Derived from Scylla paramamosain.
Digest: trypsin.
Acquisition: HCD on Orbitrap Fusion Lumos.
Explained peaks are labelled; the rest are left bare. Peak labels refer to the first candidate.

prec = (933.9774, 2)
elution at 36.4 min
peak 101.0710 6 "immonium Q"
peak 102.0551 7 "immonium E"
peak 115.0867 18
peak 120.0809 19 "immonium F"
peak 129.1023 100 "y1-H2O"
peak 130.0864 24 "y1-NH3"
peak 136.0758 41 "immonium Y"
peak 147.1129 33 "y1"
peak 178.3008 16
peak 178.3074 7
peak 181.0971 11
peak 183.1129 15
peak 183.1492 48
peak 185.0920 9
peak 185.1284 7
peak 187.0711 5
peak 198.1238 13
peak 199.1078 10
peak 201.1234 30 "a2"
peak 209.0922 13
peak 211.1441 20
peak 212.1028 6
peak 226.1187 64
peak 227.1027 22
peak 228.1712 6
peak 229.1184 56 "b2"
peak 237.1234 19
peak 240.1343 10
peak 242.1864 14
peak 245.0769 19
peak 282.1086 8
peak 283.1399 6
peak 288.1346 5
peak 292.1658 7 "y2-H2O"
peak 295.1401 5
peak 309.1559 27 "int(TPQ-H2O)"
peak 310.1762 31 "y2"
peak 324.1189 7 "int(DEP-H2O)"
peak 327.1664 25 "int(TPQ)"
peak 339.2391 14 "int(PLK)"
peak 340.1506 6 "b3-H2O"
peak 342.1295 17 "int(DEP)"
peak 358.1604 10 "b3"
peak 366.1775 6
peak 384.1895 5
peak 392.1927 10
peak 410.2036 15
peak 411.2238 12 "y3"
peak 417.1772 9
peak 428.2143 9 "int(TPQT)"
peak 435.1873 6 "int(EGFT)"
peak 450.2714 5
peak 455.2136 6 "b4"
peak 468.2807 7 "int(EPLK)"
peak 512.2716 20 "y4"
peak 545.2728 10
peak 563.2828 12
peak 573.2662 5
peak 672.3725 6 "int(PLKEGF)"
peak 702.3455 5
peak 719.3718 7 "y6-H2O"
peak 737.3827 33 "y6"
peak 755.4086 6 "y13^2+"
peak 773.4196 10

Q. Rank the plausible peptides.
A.
- LDEPLKEGFTPQTTYK | 99%

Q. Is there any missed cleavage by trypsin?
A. The peptide has 1, after K6.